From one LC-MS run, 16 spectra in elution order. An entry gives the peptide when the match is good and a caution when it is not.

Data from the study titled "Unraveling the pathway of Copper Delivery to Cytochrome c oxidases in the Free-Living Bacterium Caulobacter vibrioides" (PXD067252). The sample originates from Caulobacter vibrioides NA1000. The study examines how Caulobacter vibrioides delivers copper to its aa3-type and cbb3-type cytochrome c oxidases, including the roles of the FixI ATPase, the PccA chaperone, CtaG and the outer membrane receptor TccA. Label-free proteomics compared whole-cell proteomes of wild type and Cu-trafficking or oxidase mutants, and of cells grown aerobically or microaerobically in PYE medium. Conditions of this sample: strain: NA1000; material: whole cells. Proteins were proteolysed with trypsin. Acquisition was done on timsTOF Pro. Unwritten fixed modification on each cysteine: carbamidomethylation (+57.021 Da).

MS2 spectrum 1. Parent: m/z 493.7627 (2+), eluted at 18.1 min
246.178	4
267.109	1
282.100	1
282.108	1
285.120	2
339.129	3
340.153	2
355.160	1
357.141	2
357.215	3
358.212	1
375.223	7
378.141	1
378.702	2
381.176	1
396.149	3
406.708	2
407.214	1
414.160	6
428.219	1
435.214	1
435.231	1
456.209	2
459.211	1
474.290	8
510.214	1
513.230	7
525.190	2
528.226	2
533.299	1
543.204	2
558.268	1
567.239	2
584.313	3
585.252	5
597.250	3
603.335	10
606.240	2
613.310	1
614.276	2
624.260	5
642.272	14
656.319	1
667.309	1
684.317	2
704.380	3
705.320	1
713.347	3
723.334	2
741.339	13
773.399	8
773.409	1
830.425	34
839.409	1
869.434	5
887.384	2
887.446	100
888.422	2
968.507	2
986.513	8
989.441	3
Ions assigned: 246.178 y2; 285.120 GGS[Dehydrated]T internal; 357.141 GS[Dehydrated]TE internal; 357.215 y3-18; 375.223 y3; 406.708 y8-18^2+; 459.211 TEVE internal; 474.290 y4; 513.230 b6; 603.335 y5; 704.380 y6; 713.347 a8; 723.334 b8-18; 741.339 b8; 773.399 y7; 830.425 y8; 869.434 y9-18; 887.446 y9; 986.513 precursor
Peptide call: VGGS[Dehydrated]TEVEVK
Reliability: very likely
Runners-up: VGGST[Dehydrated]EVEVK [long shot]
Positional isomers that this scan does not fully resolve.
Modifications: dehydration on S4; Share of listed intensity explained: 70%; Backbone bonds with an ion: 8 of 9; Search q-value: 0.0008; Protein: Chaperonin GroEL (groEL, B8H163); Species: Caulobacter vibrioides

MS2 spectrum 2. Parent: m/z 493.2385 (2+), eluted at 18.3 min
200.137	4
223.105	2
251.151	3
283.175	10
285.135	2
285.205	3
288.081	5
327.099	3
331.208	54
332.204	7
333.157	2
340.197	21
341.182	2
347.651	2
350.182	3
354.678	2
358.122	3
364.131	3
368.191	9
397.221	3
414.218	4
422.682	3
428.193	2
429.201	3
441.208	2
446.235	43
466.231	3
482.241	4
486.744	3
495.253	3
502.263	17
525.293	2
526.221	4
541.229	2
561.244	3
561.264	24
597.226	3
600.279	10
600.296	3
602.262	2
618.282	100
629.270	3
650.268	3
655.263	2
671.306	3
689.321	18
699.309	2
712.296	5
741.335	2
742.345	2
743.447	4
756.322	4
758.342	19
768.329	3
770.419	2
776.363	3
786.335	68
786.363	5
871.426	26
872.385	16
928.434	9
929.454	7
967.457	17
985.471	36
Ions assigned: 200.137 a3; 288.081 GDD internal; 331.208 y3; 340.197 a5; 350.182 b5-18; 368.191 b5; 446.235 y4; 561.264 y5; 600.279 y6-18; 618.282 y6; 655.263 b8; 671.306 y7-18; 689.321 y7; 712.296 b9; 758.342 y8; 871.426 y9; 985.471 precursor
Peptide call: GGLS[Dehydrated]AGDDGVR
Reliability: very likely
Runners-up: -
Modifications: dehydration on S4; Share of listed intensity explained: 60%; Backbone bonds with an ion: 8 of 10; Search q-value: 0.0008; Protein: Arginine N-succinyltransferase, beta chain (CCNA_00617, A0A0H3C7E0); Species: Caulobacter vibrioides

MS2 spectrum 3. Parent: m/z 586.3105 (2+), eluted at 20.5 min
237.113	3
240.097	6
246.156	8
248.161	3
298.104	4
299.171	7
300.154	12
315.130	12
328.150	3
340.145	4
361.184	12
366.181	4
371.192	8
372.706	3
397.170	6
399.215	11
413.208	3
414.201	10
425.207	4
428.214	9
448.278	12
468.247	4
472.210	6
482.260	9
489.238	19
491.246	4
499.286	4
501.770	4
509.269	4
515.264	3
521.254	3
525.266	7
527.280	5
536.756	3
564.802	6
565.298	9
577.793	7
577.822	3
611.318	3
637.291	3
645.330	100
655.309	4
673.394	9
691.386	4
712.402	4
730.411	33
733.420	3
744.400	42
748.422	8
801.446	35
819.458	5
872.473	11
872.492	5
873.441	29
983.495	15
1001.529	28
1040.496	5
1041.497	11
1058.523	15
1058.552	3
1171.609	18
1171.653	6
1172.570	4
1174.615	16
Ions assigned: 246.156 y2; 299.171 b3; 315.130 GQE internal; 361.184 y3; 372.706 y7^2+; 414.201 GQEV internal; 428.214 b4; 472.210 y4-17; 489.238 y4; 499.286 a5; 509.269 b5-18; 521.254 y10-17^2+; 527.280 b5; 577.793 precursor-17^2+; 645.330 y6; 744.400 y7; 873.441 y8; 983.495 y9-18; 1041.497 y10-17; 1058.523 y10; 1171.609 precursor
Peptide call: IGQEVGVQDAR
Reliability: very likely
Runners-up: -
Modifications: none; Share of listed intensity explained: 51%; Backbone bonds with an ion: 7 of 10; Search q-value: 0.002; Protein: Lysozyme inhibitor LprI-like N-terminal domain-containing protein (CCNA_03086, A0A0H3CCB9); Species: Caulobacter vibrioides; Termini: one end was not made by the enzyme

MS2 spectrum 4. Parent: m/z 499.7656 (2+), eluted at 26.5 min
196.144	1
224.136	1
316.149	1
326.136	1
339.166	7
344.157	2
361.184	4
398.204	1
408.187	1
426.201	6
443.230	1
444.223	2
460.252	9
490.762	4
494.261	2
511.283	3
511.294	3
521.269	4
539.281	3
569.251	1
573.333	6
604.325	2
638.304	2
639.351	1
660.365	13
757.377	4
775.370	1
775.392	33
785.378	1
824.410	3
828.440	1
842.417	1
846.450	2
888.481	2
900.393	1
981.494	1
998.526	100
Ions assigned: -
Peptide call: none found

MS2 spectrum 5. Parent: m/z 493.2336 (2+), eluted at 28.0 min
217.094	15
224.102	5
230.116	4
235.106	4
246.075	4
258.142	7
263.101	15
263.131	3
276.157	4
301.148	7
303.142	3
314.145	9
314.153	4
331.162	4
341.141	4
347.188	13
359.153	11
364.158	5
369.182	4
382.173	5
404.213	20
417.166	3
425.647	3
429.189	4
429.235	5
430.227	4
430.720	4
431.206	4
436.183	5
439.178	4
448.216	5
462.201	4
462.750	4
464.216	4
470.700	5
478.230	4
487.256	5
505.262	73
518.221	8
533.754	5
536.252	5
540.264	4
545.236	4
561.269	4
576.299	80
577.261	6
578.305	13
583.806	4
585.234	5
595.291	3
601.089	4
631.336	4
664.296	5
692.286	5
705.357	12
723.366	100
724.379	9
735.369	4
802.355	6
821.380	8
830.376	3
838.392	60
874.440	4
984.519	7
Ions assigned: 235.106 a2; 258.142 y2-18; 263.101 b2; 276.157 y2; 301.148 ATGA internal; 347.188 y3; 359.153 TGAE internal; 382.173 a3; 404.213 y4; 487.256 y5-18; 505.262 y5; 576.299 y6; 705.357 y7-18; 723.366 y7; 838.392 y8
Peptide call: FDFATGAEK
Reliability: near certain
Runners-up: -
Modifications: none; Share of listed intensity explained: 63%; Backbone bonds with an ion: 7 of 8; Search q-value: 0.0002; Protein: N5-carboxyaminoimidazole ribonucleotide mutase (purE, A0A0H3CC72); Species: Caulobacter vibrioides; Termini: one end was not made by the enzyme

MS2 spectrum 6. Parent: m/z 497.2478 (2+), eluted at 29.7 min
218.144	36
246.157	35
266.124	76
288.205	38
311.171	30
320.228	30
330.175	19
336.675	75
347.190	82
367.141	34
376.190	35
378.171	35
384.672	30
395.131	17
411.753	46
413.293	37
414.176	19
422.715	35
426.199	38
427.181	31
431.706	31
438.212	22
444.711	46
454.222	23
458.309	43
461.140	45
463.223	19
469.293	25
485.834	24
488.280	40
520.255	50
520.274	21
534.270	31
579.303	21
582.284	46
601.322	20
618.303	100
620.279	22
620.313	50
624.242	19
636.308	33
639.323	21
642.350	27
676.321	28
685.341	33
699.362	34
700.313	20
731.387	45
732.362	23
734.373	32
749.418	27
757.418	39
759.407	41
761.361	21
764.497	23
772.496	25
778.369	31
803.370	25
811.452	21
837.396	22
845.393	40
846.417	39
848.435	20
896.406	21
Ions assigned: 347.190 y3; 376.190 b3; 618.303 y6; 700.313 b7-18; 731.387 y7; 846.417 y8
Peptide call: FDIVGDAEK
Reliability: toss-up
Runners-up: -

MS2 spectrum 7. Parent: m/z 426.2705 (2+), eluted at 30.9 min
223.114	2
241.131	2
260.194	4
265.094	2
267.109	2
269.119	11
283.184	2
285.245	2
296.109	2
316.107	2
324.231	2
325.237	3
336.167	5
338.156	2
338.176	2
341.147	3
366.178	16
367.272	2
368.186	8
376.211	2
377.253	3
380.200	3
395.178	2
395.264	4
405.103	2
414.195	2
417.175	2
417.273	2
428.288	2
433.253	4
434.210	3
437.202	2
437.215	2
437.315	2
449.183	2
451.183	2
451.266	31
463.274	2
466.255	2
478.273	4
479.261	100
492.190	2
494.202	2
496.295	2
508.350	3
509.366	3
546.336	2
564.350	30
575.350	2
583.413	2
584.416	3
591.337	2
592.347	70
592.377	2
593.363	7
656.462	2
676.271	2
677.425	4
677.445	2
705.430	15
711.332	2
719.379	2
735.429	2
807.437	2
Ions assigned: -
Peptide call: unassigned

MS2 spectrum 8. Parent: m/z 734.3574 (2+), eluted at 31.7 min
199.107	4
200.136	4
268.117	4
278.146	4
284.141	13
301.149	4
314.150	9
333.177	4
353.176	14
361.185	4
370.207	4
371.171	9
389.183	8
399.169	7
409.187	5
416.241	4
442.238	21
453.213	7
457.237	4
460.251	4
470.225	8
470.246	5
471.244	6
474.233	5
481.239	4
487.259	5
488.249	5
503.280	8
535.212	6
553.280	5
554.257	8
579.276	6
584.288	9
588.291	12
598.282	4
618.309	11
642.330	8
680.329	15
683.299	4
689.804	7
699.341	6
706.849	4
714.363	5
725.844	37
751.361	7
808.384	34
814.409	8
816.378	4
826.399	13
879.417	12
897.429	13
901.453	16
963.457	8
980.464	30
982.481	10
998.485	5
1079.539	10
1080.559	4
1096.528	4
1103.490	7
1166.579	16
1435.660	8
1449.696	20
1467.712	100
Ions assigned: -
Peptide call: no reliable match

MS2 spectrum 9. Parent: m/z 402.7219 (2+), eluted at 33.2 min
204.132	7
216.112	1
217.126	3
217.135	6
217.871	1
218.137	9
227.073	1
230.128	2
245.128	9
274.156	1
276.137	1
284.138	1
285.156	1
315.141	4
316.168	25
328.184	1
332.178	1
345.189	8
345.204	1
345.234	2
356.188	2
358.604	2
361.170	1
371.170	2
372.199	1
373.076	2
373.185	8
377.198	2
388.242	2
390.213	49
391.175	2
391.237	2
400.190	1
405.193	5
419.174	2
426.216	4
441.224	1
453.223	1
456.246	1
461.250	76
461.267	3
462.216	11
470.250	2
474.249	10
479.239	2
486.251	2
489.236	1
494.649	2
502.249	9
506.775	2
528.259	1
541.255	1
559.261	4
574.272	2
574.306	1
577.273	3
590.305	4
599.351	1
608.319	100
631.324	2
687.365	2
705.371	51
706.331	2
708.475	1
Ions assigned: 204.132 y2; 217.135 PF-28 internal; 245.128 PF internal; 373.185 y3-17; 390.213 y3; 405.193 FAW internal; 461.250 y4; 559.261 PFAWG internal; 608.319 y5; 705.371 y6
Peptide call: VPFAWGK
Reliability: near certain
Runners-up: -
Modifications: none; Share of listed intensity explained: 66%; Backbone bonds with an ion: 5 of 6; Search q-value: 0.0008; Protein: Periplasmic protein (CCNA_03156, A0A0H3CCI1); Species: Caulobacter vibrioides

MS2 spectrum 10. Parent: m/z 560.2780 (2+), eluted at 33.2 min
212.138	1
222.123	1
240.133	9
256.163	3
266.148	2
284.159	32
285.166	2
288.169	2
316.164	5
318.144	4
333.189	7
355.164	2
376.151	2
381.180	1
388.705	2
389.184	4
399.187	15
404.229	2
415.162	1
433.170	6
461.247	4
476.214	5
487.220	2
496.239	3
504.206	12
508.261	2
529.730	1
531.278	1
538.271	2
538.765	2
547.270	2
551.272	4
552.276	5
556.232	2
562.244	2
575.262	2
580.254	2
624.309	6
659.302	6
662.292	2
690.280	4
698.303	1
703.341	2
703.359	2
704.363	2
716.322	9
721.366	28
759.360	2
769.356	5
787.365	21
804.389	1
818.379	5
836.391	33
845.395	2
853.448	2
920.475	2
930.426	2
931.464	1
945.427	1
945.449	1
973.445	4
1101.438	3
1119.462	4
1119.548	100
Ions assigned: 256.163 a3; 266.148 b3-18; 284.159 b3; 316.164 y2-17; 318.144 PYG internal; 333.189 y2; 376.151 DPY internal; 381.180 b4-18; 389.184 PYGA internal; 399.187 b4; 404.229 y3; 433.170 DPYG internal; 461.247 y4; 496.239 b5; 551.272 precursor-18^2+; 575.262 PYGAW internal; 624.309 y5; 659.302 b6; 698.303 b7-18; 716.322 b7; 721.366 y6; 759.360 a8; 769.356 b8-18; 787.365 b8; 818.379 y7-18; 836.391 y7; 931.464 y8-18; 945.449 a9; 973.445 b9; 1119.548 precursor
Peptide call: T[Dehydrated]SIDPYGAWK
Reliability: toss-up
Runners-up: TS[Dehydrated]IDPYGAWK [long shot]
Positional isomers that this scan does not fully resolve.
Protein: Alanine dehydrogenase (CCNA_03689, A0A0H3CC84); Species: Caulobacter vibrioides

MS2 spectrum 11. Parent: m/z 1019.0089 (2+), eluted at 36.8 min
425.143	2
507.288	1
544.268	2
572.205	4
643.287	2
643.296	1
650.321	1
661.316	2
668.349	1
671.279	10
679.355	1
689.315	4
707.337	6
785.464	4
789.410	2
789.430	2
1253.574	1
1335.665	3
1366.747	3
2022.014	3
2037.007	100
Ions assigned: 425.143 b4; 572.205 b5; 643.287 a6; 671.279 b6; 785.464 y9; 1366.747 y15; 2037.007 precursor
Peptide call: DGHDFVPQAVAN[Deamidated]GAAGVLAAR
Reliability: toss-up
Runners-up: -

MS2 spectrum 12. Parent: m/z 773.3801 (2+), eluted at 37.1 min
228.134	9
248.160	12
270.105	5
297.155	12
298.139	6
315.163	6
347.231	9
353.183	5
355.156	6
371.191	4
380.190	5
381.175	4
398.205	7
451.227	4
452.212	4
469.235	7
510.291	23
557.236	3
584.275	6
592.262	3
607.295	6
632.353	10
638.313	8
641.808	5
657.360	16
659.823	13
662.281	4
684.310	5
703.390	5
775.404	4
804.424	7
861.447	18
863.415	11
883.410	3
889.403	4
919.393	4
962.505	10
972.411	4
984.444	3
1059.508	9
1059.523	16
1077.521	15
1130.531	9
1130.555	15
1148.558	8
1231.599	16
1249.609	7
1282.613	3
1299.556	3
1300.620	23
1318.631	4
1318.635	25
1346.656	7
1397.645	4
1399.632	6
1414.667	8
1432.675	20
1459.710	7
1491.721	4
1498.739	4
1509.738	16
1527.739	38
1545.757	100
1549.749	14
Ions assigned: 228.134 b2; 248.160 y2; 297.155 b3-18; 298.139 b3-17; 315.163 b3; 347.231 y3; 380.190 b4-18; 381.175 b4-17; 398.205 b4; 451.227 b5-18; 452.212 b5-17; 469.235 b5; 510.291 y4; 584.275 b6; 607.295 y11-18^2+; 657.360 y5; 659.823 y12^2+; 804.424 y6; 861.447 y7; 889.403 b9; 962.505 y8; 1059.508 y9-18; 1077.521 y9; 1130.555 y10-18; 1148.558 y10; 1231.599 y11; 1300.620 y12-18; 1318.631 y12; 1399.632 b13; 1414.667 y13-18; 1432.675 y13; 1545.757 precursor
Peptide call: LNST[Dehydrated]ADTGFFYVTK
Reliability: very likely
Runners-up: -
Modifications: dehydration on T4; Share of listed intensity explained: 63%; Backbone bonds with an ion: 13 of 13; Protein: Large ribosomal subunit protein bL33 (rpmG, B8GZL9); Species: Caulobacter vibrioides

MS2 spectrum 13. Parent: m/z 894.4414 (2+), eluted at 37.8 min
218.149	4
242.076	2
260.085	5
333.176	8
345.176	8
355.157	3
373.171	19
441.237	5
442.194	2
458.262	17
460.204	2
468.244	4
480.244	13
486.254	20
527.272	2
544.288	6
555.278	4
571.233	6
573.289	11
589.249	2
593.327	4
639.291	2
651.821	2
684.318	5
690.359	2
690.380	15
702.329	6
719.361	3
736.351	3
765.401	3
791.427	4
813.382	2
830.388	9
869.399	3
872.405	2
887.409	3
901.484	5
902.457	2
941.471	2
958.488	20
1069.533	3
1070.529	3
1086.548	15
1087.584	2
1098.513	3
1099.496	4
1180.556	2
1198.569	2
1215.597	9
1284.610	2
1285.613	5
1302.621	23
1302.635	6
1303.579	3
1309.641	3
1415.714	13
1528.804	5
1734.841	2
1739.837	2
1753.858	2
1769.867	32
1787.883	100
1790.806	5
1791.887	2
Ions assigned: -
Peptide call: no peptide assigned

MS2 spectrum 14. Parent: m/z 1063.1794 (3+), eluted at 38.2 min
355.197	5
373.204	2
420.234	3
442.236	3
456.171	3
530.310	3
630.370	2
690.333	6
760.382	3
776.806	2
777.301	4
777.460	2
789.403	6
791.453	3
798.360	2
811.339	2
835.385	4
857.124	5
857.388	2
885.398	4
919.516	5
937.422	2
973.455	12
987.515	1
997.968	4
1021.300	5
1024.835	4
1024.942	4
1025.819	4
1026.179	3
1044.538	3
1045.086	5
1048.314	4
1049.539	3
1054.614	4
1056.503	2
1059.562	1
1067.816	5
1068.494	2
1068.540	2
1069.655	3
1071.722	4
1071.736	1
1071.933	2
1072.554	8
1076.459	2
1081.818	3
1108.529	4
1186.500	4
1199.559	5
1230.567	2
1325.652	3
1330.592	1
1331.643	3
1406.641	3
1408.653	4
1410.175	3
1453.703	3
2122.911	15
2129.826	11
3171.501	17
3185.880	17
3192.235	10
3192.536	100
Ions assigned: 355.197 y3-18; 373.204 y3; 760.382 b15^2+; 791.453 y6; 885.398 b8-17; 919.516 y7; 973.455 b9; 1024.835 y27^3+; 1199.559 y21-17^2+; 1406.641 b14; 1453.703 y11
Peptide call: N[Deamidated]GTTLREEAVGGGYLTNEEFEQYVRPEK
Reliability: likely
Runners-up: -

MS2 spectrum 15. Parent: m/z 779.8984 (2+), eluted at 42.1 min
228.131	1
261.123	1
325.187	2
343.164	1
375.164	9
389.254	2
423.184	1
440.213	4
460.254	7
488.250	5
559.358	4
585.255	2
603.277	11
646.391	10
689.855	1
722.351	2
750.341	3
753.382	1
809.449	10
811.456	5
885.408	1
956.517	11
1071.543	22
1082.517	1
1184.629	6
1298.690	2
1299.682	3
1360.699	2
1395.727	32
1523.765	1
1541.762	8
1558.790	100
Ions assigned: 261.123 b2; 325.187 PNI internal; 375.164 b3; 389.254 y3; 440.213 PNID internal; 460.254 a4; 488.250 b4; 559.358 y5; 603.277 b5; 646.391 y6; 689.855 y12-17^2+; 722.351 a6; 750.341 b6; 809.449 y7; 956.517 y8; 1071.543 y9; 1184.629 y10; 1298.690 y11; 1395.727 y12; 1558.790 precursor
Peptide call: YPNIDFYSGITLR
Reliability: near certain
Runners-up: -
Modifications: none; Share of listed intensity explained: 89%; Backbone bonds with an ion: 9 of 12; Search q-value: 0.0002; Protein: Citrate synthase (CCNA_01983, A0A0H3C985); Species: Caulobacter vibrioides; Termini: one end was not made by the enzyme

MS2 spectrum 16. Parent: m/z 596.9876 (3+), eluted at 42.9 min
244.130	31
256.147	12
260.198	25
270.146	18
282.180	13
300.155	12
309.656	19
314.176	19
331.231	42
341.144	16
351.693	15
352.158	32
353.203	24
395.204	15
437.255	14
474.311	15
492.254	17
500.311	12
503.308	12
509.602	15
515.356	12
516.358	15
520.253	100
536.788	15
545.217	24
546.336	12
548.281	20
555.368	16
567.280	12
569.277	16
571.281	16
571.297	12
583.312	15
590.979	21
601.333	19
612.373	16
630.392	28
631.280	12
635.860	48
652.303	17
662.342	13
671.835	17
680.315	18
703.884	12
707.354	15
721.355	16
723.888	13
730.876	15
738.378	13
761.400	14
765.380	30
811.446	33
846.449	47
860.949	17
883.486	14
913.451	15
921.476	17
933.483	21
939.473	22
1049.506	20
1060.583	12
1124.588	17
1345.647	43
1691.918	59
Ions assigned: 260.198 y2; 282.180 PLA internal; 300.155 b6-18^2+; 331.231 y3; 437.255 y8^2+; 492.254 a5; 515.356 y5; 520.253 b5; 571.281 b11-18^2+; 590.979 precursor-18^3+; 612.373 y6-18; 630.392 y6; 703.884 y13^2+; 721.355 b14-17^2+; 761.400 y14^2+; 765.380 b15^2+; 846.449 y16^2+; 1691.918 y16
Peptide call: PAVDHPLADDKDIAALK
Reliability: near certain
Runners-up: -
Modifications: none; Share of listed intensity explained: 37%; Backbone bonds with an ion: 9 of 16; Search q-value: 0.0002; Protein: Catalase-peroxidase (katG, O31066); Species: Caulobacter vibrioides; Termini: one end was not made by the enzyme